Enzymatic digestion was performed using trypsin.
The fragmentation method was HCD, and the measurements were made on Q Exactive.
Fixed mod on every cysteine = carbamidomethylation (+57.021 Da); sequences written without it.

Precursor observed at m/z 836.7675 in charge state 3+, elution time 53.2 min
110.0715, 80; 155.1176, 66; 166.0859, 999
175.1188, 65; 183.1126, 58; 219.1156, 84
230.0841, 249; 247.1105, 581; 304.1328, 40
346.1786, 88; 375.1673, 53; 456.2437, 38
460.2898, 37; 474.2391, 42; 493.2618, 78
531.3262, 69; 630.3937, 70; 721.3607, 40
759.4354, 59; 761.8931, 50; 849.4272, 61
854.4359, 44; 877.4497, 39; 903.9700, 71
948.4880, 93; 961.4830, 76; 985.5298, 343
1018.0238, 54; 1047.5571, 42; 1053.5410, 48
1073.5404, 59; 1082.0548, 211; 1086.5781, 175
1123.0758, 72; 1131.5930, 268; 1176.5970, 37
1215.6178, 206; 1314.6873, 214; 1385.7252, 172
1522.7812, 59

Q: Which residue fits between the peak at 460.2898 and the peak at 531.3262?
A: The two peaks differ by 71.0364; this matches alanine (A), residue mass 71.0371.

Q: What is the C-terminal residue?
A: R, that is, arginine.

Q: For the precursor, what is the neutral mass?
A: Neutral mass = 3 × (m/z − 1.00728) = 2507.281 Da.

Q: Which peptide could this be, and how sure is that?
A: VM(+15.99)VGAIDVANHAVETPEEVAATLR, probability 99%

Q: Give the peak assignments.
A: 110.0715 -> H immonium; 175.1188 -> y1; 183.1126 -> b2-64; 219.1156 -> a2; 247.1105 -> b2; 304.1328 -> internal-M(+15.99)VG; 346.1786 -> b3; 375.1673 -> internal-M(+15.99)VGA; 460.2898 -> y4; 474.2391 -> b5; 531.3262 -> y5; 630.3937 -> y6; 759.4354 -> y7; 761.8931 -> y14(2+); 854.4359 -> y16(2+); 903.9700 -> y17(2+); 961.4830 -> y18(2+); 985.5298 -> y9; 1018.0238 -> y19(2+); 1053.5410 -> y20(2+); 1073.5404 -> y21-17(2+); 1082.0548 -> y21(2+); 1086.5781 -> y10; 1123.0758 -> y22-17(2+); 1131.5930 -> y22(2+); 1215.6178 -> y11; 1314.6873 -> y12; 1385.7252 -> y13; 1522.7812 -> y14

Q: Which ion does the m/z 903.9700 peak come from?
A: The ion y17(2+) gives the peak at m/z 903.9700; it corresponds to the last 17 residues (VANHAVETPEEVAATLR), charge 2+.